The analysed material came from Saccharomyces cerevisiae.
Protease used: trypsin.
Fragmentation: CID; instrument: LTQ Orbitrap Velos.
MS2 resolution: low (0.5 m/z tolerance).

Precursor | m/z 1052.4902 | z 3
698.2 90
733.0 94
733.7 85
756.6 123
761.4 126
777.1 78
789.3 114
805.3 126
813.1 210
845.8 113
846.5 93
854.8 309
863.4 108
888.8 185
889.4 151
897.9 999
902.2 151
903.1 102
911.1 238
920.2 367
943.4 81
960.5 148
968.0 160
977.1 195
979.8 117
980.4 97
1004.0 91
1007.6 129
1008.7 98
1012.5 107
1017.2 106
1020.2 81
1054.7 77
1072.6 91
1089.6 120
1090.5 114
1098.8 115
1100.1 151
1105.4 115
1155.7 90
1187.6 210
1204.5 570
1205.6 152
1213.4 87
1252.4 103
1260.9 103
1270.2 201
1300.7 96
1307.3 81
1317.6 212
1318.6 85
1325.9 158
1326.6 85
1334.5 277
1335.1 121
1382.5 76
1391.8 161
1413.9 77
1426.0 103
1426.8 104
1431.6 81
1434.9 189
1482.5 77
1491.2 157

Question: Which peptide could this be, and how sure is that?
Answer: MGLQQVHSNEEEEITLLDENDNQNSLR (firm)

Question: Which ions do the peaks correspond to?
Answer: 756.6 is b13++ | 813.1 is b14++ | 846.5 is y7 | 854.8 is b15-H2O++ or b15-NH3++ | 863.4 is b15++ or b8-H2O | 920.2 is b16++ | 960.5 is y8 | 1089.6 is y9 | 1098.8 is b19++ | 1155.7 is b20++ | 1204.5 is y10 | 1205.6 is y10 M+1 | 1213.4 is b21++ | 1270.2 is b22++ | 1317.6 is y11 | 1318.6 is y11 M+1 | 1382.5 is b12 | 1413.9 is y12-NH3 | 1434.9 is b25++ | 1482.5 is b26-H2O++ | 1491.2 is b26++

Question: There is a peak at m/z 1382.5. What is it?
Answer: Assignment for m/z 1382.5: b12, i.e. the first 12 residues (MGLQQVHSNEEE), charge 1+.